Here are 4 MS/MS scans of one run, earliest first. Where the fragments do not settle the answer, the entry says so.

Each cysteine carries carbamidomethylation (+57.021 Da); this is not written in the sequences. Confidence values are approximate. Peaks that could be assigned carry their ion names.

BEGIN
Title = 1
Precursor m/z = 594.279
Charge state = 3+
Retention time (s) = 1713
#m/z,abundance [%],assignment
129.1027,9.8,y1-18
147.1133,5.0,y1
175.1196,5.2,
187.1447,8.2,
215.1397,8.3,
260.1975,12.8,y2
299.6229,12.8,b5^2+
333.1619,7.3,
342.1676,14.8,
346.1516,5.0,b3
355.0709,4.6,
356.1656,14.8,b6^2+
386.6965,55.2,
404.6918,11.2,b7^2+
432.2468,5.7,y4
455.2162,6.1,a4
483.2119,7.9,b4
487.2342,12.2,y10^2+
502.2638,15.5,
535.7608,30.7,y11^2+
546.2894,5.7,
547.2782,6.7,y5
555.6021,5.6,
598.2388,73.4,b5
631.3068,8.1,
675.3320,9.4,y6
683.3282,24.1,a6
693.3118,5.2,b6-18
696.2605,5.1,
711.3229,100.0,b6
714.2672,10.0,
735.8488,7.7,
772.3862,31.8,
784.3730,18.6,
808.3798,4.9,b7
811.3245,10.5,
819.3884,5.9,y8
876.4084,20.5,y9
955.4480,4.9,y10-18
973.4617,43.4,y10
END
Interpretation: (pyro)-QPHHDLPPGGSQDGDLK
How sure: almost certain
Modifications: cyclisation to pyroglutamate on the N-terminus | Protein match: Carbohydrate sulfotransferase 8 (CHST8, Q9H2A9) | Precursor neutral mass: 1779.815 Da | Residues the ladder does not order: Q1-H3, G10-S11, G14-D15

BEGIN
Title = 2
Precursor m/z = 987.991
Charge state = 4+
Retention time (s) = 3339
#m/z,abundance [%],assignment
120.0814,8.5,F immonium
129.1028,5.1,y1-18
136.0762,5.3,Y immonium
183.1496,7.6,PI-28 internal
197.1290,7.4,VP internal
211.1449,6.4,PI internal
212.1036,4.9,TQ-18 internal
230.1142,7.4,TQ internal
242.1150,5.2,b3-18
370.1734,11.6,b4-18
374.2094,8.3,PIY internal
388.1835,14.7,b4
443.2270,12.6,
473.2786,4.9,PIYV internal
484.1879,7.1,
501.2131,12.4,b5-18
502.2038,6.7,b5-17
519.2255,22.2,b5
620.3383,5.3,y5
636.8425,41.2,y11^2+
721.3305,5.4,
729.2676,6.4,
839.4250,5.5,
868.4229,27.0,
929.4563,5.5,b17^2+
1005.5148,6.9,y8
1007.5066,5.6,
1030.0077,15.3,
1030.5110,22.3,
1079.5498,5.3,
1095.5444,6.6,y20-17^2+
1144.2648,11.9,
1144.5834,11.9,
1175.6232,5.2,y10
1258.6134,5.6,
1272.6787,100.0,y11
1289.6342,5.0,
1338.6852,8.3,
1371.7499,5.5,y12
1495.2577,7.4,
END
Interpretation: TGTQMPIYVTGITNHQN(deam)PFSFGNAVPGLTFHWSVTK
How sure: less likely
Competing matches: TGTQMPIYVTGITN(deam)HQNPFSFGNAVPGLTFHWSVTK (less likely); TGTQMPIYVTGITNHQ(deam)NPFSFGNAVPGLTFHWSVTK (less likely); TGTQMPIYVTGITNHQNPFSFGN(deam)AVPGLTFHWSVTK (less likely)
Precursor neutral mass: 3947.935 Da

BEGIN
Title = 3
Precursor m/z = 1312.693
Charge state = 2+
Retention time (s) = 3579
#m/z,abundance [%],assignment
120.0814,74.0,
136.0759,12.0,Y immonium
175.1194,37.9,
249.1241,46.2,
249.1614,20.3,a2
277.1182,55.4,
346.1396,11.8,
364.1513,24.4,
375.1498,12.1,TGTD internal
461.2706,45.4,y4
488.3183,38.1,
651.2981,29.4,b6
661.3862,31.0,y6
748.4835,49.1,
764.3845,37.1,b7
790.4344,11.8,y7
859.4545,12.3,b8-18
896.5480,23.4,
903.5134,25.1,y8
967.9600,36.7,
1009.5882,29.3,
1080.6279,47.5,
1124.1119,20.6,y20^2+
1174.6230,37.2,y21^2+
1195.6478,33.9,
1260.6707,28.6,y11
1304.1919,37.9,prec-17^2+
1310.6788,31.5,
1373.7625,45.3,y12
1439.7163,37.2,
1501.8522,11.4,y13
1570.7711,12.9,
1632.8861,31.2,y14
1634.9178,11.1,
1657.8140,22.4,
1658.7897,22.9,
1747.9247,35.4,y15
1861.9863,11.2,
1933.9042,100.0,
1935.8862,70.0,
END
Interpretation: YITGTDILDMKLEDILESINSIK
How sure: almost certain
Modifications: none | Protein match: Transmembrane emp24 domain-containing protein 5 (TMED5, Q9Y3A6) | Precursor neutral mass: 2623.371 Da | Residues the ladder does not order: Y1-I2, G4-D6, E13-I15, S18-I19, N20-K23

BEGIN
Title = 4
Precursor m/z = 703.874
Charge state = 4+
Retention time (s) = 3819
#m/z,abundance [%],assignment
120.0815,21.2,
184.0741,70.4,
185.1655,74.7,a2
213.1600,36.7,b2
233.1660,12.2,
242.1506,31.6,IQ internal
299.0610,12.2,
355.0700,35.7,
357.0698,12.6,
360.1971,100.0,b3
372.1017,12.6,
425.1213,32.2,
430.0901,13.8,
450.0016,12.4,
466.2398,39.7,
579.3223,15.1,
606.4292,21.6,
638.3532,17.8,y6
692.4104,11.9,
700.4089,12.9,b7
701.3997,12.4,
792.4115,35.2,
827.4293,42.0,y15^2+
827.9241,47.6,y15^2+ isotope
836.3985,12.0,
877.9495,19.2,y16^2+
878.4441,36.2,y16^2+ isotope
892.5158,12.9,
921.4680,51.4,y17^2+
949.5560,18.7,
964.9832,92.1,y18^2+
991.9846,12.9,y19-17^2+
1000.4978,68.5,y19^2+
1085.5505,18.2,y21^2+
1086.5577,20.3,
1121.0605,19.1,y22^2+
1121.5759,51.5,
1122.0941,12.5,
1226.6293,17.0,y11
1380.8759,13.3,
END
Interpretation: VLM(ox)VLAGLASSTADIQHNTVHYGSALK
How sure: highly likely
Modifications: oxidation on M3 | Protein match: Carbohydrate sulfotransferase 8 (CHST8, Q9H2A9) | Precursor neutral mass: 2811.467 Da | Residues the ladder does not order: V1-L2, V4-L5, A13-Q16, H17-H21, Y22-K27

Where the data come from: The sample derives from Homo sapiens. The peptides come from proteins digested with trypsin. Acquired with HCD fragmentation.